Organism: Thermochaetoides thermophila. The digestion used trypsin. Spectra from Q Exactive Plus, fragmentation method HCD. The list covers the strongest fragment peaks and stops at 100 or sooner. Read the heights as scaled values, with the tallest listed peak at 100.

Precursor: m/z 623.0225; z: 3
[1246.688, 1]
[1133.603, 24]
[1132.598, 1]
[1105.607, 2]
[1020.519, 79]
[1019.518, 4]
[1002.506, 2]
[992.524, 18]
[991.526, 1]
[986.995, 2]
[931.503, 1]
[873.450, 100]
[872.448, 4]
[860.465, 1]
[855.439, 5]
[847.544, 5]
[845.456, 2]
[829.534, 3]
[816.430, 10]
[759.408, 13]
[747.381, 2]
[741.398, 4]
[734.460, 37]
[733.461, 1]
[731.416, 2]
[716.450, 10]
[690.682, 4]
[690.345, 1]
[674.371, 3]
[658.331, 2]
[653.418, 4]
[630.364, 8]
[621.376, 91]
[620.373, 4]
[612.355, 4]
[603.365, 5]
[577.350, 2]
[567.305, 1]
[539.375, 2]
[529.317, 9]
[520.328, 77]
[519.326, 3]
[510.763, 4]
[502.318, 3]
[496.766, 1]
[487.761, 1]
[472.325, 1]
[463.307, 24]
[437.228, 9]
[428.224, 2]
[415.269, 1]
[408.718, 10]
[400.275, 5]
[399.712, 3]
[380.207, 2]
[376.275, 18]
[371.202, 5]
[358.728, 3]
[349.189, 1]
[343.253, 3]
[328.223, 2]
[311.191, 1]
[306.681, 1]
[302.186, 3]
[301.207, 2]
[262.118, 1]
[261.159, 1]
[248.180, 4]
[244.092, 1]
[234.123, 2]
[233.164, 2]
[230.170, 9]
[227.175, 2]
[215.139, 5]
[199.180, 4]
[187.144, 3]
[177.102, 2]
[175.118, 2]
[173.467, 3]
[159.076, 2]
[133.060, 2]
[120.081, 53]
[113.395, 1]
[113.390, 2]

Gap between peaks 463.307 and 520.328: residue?
The spacing of 57.021 matches glycine (G), whose residue mass is 57.021.

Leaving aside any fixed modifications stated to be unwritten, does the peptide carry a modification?
Yes, the peptide bears a TMT 6/10/11-plex tag on the N-terminus and a TMT 6/10/11-plex tag on K14.

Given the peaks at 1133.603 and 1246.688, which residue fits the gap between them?
With a residue mass of 113.084, leucine or isoleucine (L/I) matches the gap of 113.085.

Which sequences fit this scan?
(tmt)-AVETEGGFLLTGSK(tmt)
Conf.: confident, 99%

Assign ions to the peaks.
376.275 y1 +K(tmt)
463.307 y2 +S
520.328 y3 +G
621.376 y4 +T
311.191 y4^2+
734.460 y5 +L
847.544 y6 +L
301.207 b1 +(tmt)-A
400.275 b2 +V
529.317 b3 +E
630.364 b4 +T
759.408 b5 +E
816.430 b6 +G
873.450 b7 +G
1020.519 b8 +F
1133.603 b9 +L
1246.688 b10 +L
502.318 y3-18
603.365 y4-18
302.186 y4-18^2+
716.450 y5-18
358.728 y5-18^2+
829.534 y6-18
415.269 y6-18^2+
612.355 b4-18
741.398 b5-18
855.439 b7-18
1002.506 b8-18
731.416 a5
845.456 a7
992.524 a8
1105.607 a9
159.076 internal TG
187.144 internal LT-28
199.180 internal LL-28
215.139 internal LT
227.175 internal LL
233.164 internal FL-28
244.092 internal EGG
261.159 internal FL
262.118 internal GGF
328.223 internal LLT
120.081 imm(F)
230.170 intact tag

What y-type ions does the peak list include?
y1, y2, y3, y4, y5 and y6.

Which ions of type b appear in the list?
b1, b2, b3, b4, b5, b6, b7, b8, b9 and b10.

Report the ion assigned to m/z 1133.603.
m/z 1133.603 = b9; the first 9 residues (AVETEGGFL), charge 1+.